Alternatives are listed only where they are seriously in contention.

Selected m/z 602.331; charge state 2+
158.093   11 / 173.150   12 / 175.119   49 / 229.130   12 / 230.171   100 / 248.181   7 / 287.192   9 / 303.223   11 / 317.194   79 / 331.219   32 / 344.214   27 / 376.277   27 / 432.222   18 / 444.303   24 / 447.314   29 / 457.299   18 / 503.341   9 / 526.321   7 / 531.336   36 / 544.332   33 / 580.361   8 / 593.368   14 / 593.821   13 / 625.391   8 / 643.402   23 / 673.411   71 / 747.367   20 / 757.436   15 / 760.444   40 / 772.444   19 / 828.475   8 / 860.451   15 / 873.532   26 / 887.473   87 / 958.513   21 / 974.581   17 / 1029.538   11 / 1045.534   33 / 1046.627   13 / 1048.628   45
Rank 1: (+229.16)-NLSVEDAAR
P(correct): 0.99
Modified residues: a TMT 6/10/11-plex tag on the N-terminus
Molecular formula: C47[13C]4H87N14[15N]O18
Matched intensity: 54%
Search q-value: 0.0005
Identified fragments: y1-NH3 at 158.09; y1 at 175.12; y2-NH3 at 229.13; intact tag at 230.17; y3 at 317.19; b1 at 344.21; y4 at 432.22; b2 at 457.30; b3-H2O at 526.32; b3 at 544.33; parent-NH3^2+ at 593.82; b4-H2O at 625.39; b4 at 643.40; y7 at 747.37; b5 at 772.44; y8 at 860.45; b6 at 887.47; b7 at 958.51; b8 at 1029.54

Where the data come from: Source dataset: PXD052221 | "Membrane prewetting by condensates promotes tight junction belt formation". Derived from Canis lupus familiaris. Sample conditions: strain: MDCK-II. Proteins were digested with trypsin. Acquired on Orbitrap Fusion Lumos.